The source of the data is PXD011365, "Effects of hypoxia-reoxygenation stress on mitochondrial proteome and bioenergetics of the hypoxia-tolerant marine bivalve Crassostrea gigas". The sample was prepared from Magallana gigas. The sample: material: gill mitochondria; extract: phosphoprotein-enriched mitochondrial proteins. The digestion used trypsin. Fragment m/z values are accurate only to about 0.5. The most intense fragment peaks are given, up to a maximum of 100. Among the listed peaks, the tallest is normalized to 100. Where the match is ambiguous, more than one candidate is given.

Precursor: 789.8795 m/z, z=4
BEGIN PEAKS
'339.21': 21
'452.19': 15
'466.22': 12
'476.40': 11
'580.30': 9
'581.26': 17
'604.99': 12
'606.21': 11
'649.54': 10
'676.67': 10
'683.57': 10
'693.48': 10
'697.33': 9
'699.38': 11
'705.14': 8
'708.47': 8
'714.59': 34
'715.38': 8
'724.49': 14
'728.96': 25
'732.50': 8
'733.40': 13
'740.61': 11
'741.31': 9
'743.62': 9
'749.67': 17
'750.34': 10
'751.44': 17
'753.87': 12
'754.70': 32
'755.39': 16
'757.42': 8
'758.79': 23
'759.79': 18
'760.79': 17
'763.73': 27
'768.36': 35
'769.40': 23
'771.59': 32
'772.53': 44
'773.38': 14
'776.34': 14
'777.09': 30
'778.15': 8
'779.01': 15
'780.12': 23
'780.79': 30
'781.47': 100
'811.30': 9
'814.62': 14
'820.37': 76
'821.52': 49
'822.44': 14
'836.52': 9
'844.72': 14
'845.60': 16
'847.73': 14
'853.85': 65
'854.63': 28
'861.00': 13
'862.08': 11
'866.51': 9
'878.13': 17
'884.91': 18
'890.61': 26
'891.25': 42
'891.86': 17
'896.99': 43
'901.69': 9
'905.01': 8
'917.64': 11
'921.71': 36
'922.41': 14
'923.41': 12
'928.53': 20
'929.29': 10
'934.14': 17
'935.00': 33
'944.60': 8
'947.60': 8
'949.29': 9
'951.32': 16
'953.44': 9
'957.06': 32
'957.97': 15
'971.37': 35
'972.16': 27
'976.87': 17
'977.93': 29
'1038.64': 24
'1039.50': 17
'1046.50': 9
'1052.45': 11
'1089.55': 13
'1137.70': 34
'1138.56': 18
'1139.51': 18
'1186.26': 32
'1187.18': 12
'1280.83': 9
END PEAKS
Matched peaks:
- y3, 466.22
- y4, 581.26
- y6, 811.30
- y12^2+, 714.59
- y15^2+, 878.13
- y16^2+, 921.71
- y17^2+, 957.06
- y18^2+, 1038.64
- y20^2+, 1137.70
- y21^2+, 1186.26
- y22^3+, 820.37
- y23^3+, 853.85
- y24^3+, 896.99
- b6, 699.38
- b3-NH3, 339.21
- b7-H2O, 768.36
- b7-H2O isotope, 769.40
Sequence: QVQLETSPPTYASIVDSESGKKDDDYQR
Est. probability: 99%
Alternatives: nothing close
Molecular formula: C134H210N36O52
Calculated monoisotopic mass: 3155.4895 Da
Cleavages seen: 13 of 27
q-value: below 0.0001
Organism: Magallana gigas
Precursor neutral mass: 3155.489 Da
Order not shown by the fragments: Q1-L4, P9-T10, I14-D16, S17-K22, Y26-R28